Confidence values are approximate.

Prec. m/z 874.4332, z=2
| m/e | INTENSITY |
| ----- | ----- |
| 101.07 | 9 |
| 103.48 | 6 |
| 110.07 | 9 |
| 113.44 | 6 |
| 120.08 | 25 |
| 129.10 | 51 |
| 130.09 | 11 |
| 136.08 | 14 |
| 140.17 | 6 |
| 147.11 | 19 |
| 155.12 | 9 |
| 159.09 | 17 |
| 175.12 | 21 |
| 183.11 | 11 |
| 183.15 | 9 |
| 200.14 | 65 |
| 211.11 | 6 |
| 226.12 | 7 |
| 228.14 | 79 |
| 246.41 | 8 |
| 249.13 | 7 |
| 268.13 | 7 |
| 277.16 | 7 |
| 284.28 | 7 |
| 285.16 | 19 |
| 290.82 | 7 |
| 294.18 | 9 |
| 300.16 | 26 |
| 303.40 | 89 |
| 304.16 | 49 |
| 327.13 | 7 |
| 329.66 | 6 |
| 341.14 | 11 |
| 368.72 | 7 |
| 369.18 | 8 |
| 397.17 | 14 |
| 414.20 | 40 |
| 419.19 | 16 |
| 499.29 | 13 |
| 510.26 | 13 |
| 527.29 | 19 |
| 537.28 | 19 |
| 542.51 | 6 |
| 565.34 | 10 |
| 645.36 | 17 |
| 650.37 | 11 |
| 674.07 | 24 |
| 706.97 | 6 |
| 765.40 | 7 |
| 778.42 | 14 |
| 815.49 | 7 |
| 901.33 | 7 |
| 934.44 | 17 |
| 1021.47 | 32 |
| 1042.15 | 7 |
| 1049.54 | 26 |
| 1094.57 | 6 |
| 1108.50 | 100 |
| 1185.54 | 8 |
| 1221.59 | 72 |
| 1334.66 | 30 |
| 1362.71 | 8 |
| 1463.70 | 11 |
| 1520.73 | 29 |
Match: NLGEILSSC(cam)ELIDER
Assignment confidence: very strong, 99%
Competing matches: nothing close
Modified residues: carbamidomethylation on C9
Formula: C72H122N20O28S
Theoretical neutral mass: 1746.8458 Da
Precursor mass error: +3.4 ppm
Matched intensity: 56%
Bond coverage: 11 of 14
Observed mass: 1746.852 Da
Stretches of unproven order: N1-L2, C9-E10
Peaks accounted for: [(175.12, "y1+"), (304.16, "y2+"), (419.19, "y3+"), (645.36, "y5+"), (934.44, "y7+"), (1021.47, "y8+"), (1108.50, "y9+"), (1221.59, "y10+"), (1334.66, "y11+"), (1463.70, "y12+"), (1520.73, "y13+"), (228.14, "b2+"), (285.16, "b3+"), (414.20, "b4+"), (527.29, "b5+"), (211.11, "b2-NH3+"), (268.13, "b3-NH3+"), (397.17, "b4-NH3+"), (510.26, "b5-NH3+"), (200.14, "a2+"), (499.29, "a5+"), (300.16, "internal LGE")]

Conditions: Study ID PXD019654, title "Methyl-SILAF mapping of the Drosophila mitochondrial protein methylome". The sample analysed here came from Drosophila melanogaster. The enzyme used for digestion was trypsin. Ions fragmented via HCD.